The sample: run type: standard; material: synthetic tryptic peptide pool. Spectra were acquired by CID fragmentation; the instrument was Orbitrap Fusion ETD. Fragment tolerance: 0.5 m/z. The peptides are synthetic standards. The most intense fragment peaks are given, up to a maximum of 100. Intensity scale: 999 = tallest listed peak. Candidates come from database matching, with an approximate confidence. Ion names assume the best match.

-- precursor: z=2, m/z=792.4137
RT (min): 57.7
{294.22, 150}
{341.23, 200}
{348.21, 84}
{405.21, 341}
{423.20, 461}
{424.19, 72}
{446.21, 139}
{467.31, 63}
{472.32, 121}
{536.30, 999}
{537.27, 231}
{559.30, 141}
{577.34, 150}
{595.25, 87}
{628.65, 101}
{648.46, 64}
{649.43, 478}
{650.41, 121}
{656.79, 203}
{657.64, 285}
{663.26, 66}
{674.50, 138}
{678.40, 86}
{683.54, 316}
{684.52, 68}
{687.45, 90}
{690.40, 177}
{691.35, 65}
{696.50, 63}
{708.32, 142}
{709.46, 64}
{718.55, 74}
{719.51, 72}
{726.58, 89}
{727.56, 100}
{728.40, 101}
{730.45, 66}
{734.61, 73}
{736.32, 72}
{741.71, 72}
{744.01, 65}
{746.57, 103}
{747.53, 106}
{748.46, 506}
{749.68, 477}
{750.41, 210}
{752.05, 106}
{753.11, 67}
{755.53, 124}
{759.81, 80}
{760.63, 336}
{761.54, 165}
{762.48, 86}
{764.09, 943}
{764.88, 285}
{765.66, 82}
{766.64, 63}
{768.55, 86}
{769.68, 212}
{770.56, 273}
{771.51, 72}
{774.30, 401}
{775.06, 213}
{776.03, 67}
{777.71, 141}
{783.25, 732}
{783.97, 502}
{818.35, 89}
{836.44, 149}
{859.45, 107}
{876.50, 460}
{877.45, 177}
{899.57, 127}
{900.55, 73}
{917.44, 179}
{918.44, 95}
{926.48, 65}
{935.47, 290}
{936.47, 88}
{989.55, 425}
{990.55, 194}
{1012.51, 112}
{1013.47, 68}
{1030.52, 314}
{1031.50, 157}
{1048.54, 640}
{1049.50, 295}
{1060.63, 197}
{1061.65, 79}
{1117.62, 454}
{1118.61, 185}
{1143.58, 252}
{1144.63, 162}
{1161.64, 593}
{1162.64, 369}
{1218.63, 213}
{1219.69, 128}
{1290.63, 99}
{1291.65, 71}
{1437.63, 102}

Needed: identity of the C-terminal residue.
Lysine (K).

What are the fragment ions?
- y2, 294.22
- y3, 423.20
- y4, 536.30
- y5, 649.43
- y6, 748.46
- y7, 876.50
- y8, 989.55
- y9, 1060.63
- y10, 1117.62
- y10++, 559.30
- y11, 1218.63
- y12++, 683.54
- b4, 467.31
- b6, 595.25
- b7, 708.32
- b8, 836.44
- b9, 935.47
- b10, 1048.54
- b11, 1161.64
- b12, 1290.63
- b13, 1437.63
- y3-H2O, 405.21
- y6-H2O, 730.45
- y7-NH3, 859.45
- b3-H2O, 348.21
- b6-H2O, 577.34
- b7-H2O, 690.40
- b8-H2O, 818.35
- b9-H2O, 917.44
- b10-H2O, 1030.52
- b11-H2O, 1143.58
- prec-H2O++, 783.25
- y3 isotope, 424.19
- y4 isotope, 537.27
- y5 isotope, 650.41
- b7 isotope, 709.46
- y7 isotope, 877.45
- b9 isotope, 936.47
- y8 isotope, 990.55
- b10 isotope, 1049.50
- y9 isotope, 1061.65
- y10 isotope, 1118.61
- b11 isotope, 1162.64
- y11 isotope, 1219.69
- b12 isotope, 1291.65

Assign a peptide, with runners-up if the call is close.
MSFTGALQVLIEM(+15.99)K (confident)

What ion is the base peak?
m/z 536.30 corresponds to y4, i.e. the last 4 residues (IEMK), charge 1+.

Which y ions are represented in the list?
y2, y3, y4, y5, y6, y7, y8, y9, y10, y11 and y12.